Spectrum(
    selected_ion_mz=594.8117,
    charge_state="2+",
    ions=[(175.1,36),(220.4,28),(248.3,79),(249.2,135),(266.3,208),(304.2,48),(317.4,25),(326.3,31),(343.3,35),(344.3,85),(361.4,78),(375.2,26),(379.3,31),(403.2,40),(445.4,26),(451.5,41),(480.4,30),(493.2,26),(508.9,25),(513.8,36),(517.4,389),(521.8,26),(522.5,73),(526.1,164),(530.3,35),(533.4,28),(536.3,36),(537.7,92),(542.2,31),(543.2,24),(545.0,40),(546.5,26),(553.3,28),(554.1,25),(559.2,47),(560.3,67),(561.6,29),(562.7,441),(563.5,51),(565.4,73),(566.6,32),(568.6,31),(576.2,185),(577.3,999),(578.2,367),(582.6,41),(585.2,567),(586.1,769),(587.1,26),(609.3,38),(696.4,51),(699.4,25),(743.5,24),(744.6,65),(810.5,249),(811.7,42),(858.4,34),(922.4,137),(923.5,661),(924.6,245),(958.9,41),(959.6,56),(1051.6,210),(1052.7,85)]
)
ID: HQLNSSAYIR
Confidence in the match: very strong, 99%
Other possibilities: none close
Chemical formula: C51H81N17O16
Theoretical neutral mass: 1187.6047 Da
Bonds covered: 7 of 9
Observed mass: 1187.609 Da
Annotated peaks: 175.1 [y1], 248.3 [b2-H2O], 249.2 [b2-NH3], 266.3 [b2], 361.4 [b3-H2O], 379.3 [b3], 493.2 [b4], 517.4 [y9-H2O++], 522.5 [y4], 586.1 [parent-H2O++], 609.3 [y5], 696.4 [y6], 810.5 [y7], 811.7 [y7 isotope], 923.5 [y8], 924.6 [y8 isotope], 1051.6 [y9], 1052.7 [y9 isotope]

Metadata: The study covers Bathymodiolus thermophilus and Bathymodiolus azoricus. Conditions of this sample: material: gill tissue. The proteins had been digested by trypsin. Low-resolution MS/MS; allow 0.5 m/z on fragment masses.